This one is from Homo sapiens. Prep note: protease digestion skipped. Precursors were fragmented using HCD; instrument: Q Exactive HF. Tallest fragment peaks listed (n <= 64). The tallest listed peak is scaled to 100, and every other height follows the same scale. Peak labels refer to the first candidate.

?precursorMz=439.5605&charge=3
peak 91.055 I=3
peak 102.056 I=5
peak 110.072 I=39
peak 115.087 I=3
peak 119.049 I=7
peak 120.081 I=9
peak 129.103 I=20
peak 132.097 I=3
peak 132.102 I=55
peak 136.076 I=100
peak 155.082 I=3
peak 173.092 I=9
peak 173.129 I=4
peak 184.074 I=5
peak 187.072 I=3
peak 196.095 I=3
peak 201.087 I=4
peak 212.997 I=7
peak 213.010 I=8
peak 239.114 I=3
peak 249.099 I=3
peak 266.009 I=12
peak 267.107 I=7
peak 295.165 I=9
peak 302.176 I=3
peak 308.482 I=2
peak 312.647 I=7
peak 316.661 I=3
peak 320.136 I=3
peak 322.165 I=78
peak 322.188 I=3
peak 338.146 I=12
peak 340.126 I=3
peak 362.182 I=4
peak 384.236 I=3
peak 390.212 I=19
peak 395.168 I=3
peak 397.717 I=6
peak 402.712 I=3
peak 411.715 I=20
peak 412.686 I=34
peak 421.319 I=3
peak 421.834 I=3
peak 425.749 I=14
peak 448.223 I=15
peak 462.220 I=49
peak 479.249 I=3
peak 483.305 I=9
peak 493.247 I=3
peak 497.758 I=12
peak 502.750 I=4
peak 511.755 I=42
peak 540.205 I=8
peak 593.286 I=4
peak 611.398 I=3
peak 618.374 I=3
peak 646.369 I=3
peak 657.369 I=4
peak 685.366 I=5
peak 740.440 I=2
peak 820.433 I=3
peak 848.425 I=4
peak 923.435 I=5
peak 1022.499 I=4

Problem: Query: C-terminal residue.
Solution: Residue: leucine or isoleucine (L/I).

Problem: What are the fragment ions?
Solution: 102.056: immonium E | 110.072: immonium H | 132.102: y(1) | 136.076: immonium Y | 173.092: a(2) | 201.087: b(2) | 239.114: EH-28 internal | 249.099: EH-18 internal | 267.107: EH internal | 295.165: y(2) | 320.136: b(3)-18 | 338.146: b(3) | 340.126: HSD internal | 384.236: QRV internal | 412.686: b(7)(2+) | 462.220: b(8)(2+) | 483.305: QRVV internal | 502.750: b(9)-18(2+) | 511.755: b(9)(2+) | 540.205: b(5) | 593.286: b(10)(2+) | 923.435: b(8) | 1022.499: b(9)

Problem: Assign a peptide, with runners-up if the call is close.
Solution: AEHSDQRVVYL, 0.99

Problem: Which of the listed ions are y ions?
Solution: y1 and y2.

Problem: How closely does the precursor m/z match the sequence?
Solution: Error in ppm: +5.8 (calculated m/z 439.5580).

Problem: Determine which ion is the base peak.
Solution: m/z 136.076 is immonium Y: the immonium ion of tyrosine.